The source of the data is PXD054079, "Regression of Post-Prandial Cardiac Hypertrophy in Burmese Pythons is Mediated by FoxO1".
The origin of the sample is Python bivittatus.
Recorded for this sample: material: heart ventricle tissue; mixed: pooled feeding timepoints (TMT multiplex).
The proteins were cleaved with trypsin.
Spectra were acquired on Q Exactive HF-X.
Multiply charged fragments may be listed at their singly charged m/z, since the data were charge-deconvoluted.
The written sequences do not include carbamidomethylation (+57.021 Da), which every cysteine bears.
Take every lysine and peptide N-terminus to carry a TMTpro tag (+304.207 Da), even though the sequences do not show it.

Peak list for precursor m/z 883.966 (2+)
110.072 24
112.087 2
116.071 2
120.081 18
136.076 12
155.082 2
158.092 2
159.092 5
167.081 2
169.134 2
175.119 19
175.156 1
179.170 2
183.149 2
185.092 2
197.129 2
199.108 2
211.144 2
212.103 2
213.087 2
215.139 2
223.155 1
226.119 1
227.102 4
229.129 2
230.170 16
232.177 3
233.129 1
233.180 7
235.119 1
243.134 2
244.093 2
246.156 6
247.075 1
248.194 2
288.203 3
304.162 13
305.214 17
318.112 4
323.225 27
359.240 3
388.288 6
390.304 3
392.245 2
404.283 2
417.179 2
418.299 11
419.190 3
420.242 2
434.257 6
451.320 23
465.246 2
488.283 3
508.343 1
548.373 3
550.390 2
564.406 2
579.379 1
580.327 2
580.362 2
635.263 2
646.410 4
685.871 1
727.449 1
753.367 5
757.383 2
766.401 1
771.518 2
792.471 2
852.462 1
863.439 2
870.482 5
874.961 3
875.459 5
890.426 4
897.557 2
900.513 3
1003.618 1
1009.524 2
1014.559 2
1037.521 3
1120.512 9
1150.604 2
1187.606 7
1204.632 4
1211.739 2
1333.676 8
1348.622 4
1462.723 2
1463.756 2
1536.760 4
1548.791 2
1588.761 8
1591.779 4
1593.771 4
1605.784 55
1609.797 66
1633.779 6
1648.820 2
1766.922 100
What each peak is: 112.087 is imm(R-NH3); 158.092 is y1-NH3; 159.092 is imm(W); 175.119 is y1; 229.129 is y2-NH3; 246.156 is y2; 305.214 is intact tag; 359.240 is y3; 434.257 is b1; 488.283 is y4; 753.367 is b3; 874.961 is precursor-H2O^2; 875.459 is precursor-NH3^2; 900.513 is y8; 1009.524 is a6; 1014.559 is y9; 1037.521 is b6; 1150.604 is b7; 1187.606 is y10-NH3; 1204.632 is y10; 1333.676 is y11; 1766.922 is precursor
Proposed sequence: EEW[Trp->Kynurenin]NGLLEELAR
Match confidence: possible